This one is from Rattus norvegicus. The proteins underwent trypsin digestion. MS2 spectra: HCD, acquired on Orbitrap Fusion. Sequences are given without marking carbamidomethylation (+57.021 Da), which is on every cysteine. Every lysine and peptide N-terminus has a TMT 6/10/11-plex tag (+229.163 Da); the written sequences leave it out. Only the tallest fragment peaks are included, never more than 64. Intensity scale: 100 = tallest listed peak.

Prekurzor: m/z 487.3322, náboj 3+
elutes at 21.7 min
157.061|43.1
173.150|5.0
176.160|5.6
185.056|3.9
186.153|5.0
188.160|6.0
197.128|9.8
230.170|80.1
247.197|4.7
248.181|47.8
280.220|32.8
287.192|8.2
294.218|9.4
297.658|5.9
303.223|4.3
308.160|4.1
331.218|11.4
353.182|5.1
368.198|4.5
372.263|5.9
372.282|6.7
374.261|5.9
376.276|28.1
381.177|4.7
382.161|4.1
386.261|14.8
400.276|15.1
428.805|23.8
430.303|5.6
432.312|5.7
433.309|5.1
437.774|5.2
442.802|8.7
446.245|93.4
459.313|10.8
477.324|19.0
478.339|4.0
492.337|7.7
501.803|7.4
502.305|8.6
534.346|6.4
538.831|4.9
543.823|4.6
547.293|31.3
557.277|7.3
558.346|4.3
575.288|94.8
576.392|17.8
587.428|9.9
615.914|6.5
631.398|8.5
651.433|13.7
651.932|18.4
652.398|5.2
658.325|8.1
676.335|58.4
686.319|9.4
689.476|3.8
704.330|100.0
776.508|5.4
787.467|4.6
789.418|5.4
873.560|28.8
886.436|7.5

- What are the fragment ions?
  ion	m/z
y1	376.276
y2	477.324
y3	576.392
y4	689.476
y5	776.508
y6	873.560
b1	587.428
b1++	294.218
b3++	386.261
b4++	442.802
b5++	492.337
y2-H2O	459.313
b6-NH3++	534.346
whole tag	230.170

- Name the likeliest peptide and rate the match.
  1) KPSIVTK - very high

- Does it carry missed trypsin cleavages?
  No missed sites.

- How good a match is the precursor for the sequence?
  Calculated m/z 487.3320 implies an error of +0.4 ppm.